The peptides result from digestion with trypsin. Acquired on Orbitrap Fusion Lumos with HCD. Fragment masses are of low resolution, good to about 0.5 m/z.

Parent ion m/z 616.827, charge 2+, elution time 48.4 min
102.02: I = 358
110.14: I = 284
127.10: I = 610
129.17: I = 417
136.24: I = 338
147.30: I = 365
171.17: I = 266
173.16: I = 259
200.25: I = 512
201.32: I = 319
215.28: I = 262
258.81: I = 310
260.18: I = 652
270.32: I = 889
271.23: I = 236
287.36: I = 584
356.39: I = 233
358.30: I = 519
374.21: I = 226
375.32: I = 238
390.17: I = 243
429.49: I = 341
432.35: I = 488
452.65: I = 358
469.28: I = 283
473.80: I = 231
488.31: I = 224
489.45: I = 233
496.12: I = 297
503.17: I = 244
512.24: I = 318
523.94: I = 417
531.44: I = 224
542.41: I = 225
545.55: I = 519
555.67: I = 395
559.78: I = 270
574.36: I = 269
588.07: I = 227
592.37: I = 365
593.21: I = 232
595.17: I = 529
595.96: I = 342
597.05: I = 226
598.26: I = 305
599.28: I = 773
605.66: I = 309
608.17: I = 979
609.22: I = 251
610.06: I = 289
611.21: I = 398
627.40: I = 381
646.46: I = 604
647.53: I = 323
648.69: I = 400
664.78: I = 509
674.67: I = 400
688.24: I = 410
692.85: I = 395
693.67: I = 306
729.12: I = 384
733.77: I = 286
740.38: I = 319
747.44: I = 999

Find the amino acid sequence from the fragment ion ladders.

The precursor at m/z 616.827 with charge 2+ has a neutral mass of 1231.639 Da.

y ladder, read from the C-terminal end, beginning with water plus a proton (19.018):
y1 147.30: +128.28 = K/Q
y2 260.18: +112.88 = L/I
y3 375.32: +115.14 = D
y4 432.35: +57.03 = G
y5 545.55: +113.20 = L/I
y6 646.46: +100.91 = T
y7 747.44: +100.98 = T
Subtracting the last y ion from MH+: 485.21 = residues not identified by this step

With a proton (1.007) as the starting point, the b ladder from the N-terminus reads:
b? 287.36: +286.35 = residues not identified by this step
b? 358.30: +70.94 = A

Between the cleavages of b 358.30 and y 747.44, by the precursor mass: 127.91 = K/Q

The steps fix (286.35 Da)A(K/Q)TTLGDL(K/Q), where a mass stands for residues that they leave open. Each L may be isoleucine.

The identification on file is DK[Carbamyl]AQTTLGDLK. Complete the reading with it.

Gap 286.35 -> DK[Carbamyl] (286.128)
Its calculated mass is 1231.641 Da, and the precursor gives 1231.639.

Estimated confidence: probable, 90%
Explained peaks: y(1) 147.30 | y(2) 260.18 | y(3) 375.32 | y(4) 432.35 | y(5) 545.55 | y(6) 646.46 | y(7) 747.44 | y(7)^2+ 374.21 | y(9)^2+ 473.80 | b(2) 287.36 | b(3) 358.30 | y(1)-18 129.17 | b(4)-17 469.28 | parent-18^2+ 608.17 | y(6) iso1 647.53